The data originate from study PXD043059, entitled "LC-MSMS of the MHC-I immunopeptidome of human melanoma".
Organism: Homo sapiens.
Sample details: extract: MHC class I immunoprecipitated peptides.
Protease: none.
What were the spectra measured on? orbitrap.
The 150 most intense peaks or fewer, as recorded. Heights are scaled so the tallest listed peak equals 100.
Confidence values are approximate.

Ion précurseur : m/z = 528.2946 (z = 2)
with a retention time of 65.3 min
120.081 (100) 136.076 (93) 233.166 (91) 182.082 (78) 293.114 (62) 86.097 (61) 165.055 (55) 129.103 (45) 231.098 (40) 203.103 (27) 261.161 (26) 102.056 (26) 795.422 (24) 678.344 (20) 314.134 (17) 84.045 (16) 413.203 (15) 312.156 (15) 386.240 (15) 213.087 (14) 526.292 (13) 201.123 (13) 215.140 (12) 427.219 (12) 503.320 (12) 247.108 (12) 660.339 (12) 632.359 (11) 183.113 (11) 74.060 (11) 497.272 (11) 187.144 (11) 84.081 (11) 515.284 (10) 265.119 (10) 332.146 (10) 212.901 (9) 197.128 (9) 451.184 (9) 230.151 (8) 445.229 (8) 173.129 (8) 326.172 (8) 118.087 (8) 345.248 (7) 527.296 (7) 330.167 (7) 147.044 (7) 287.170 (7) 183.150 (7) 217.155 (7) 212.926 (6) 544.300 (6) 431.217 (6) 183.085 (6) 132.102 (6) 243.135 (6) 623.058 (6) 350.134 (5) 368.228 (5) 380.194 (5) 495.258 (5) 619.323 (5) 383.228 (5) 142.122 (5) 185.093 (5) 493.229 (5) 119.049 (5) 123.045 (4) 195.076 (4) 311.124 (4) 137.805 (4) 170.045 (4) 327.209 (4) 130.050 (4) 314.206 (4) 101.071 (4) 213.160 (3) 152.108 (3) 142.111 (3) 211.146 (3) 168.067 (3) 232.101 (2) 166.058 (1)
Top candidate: FLYEGTKVV
Estimated confidence: 0.99
Modified residues: none | Elemental formula: C51H78N10O14 | Intensity explained: 43% | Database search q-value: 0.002 | From protein: TBC1 domain family member 2A (TBC1D2, Q9BYX2) | Position in protein: 813-821 | Precursor neutral mass: 1054.575 Da | Stretches of unproven order: F1-L2, G5-T6
Interpreted peaks: 118.087 [y(1)]; 217.155 [y(2)]; 345.248 [y(3)]; 503.320 [y(5)]; 632.359 [y(6)]; 795.422 [y(7)]; 261.161 [b(2)]; 215.140 [y(4)-NH3++]; 233.166 [a(2)]; 287.170 [int(GTK)]; 350.134 [int(YEG)]; 386.240 [int(GTKV)]; 451.184 [int(YEGT)]; 74.060 [imm T]; 84.045 [imm E-H2O]; 84.081 [imm K-NH3]; 86.097 [imm L/I]; 102.056 [imm E]; 120.081 [imm F]; 136.076 [imm Y]